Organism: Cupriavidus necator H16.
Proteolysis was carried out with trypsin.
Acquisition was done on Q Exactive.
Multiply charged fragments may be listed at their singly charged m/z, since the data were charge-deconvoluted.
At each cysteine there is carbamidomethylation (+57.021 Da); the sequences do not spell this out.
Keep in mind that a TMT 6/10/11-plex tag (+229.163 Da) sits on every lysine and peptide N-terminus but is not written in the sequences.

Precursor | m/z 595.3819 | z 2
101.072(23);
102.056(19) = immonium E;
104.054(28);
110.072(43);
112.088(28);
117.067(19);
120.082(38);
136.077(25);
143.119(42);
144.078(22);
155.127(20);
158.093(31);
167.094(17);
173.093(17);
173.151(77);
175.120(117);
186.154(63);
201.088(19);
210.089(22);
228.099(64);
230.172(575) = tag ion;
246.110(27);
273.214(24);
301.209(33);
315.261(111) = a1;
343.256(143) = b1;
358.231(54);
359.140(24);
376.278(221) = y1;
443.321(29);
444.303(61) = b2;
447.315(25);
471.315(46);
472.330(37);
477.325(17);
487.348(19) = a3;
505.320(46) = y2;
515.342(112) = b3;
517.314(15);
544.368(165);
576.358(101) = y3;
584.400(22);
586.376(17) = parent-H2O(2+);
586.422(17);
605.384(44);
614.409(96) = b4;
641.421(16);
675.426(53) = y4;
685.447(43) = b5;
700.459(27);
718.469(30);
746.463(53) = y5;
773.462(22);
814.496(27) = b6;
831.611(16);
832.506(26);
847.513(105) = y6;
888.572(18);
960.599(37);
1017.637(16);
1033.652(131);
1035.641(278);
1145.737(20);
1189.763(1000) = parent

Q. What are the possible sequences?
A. LTAVAEK
Certainty: very high

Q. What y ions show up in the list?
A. y1, y2, y3, y4, y5 and y6.

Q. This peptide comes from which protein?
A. Glycosyltransferase involved in cell wall biogenesis (wcaA, Q0K7Q1), residues 35 to 41 (shared; other genes: 1).

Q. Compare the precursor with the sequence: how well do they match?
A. Taking 595.3815 as the calculated m/z, the error equals +0.7 ppm.

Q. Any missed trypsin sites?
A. No.